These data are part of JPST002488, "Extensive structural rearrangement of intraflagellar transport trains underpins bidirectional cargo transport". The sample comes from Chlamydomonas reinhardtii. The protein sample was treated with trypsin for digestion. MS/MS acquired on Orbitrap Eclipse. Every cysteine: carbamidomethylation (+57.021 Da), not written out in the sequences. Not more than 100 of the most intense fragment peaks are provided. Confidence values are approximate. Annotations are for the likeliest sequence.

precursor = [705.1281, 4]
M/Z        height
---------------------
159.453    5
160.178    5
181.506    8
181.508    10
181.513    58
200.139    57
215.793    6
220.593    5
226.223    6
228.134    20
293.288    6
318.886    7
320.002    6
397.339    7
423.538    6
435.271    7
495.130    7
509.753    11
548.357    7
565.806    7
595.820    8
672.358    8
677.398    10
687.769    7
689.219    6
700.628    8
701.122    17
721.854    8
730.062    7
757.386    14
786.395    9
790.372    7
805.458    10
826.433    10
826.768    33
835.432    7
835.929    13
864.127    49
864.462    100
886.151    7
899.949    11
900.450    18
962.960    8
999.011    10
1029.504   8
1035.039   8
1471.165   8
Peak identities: y3 435.27 | y4 548.36 | y5 677.40 | y6 805.46 | y17^2 1035.04 | y21^3 826.43 | y22^3 864.13 | b2 228.13 | b20^3 757.39 | a2 200.14 | precursor-18^4 700.63 | y22^3+i 864.46
Top candidate: NLLSAHIM(+15.99)VLLEKDYGQAQELFLR
Assignment confidence: high
Formula: C127H205N33O37S
Mass error: -2.2 ppm
Intensity explained: 45%
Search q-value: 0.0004
Protein's organism: Chlamydomonas reinhardtii
Precursor neutral mass: 2816.483 Da
Order taken from the database: N1-L2, S4-I7, M8-A18, F22-R24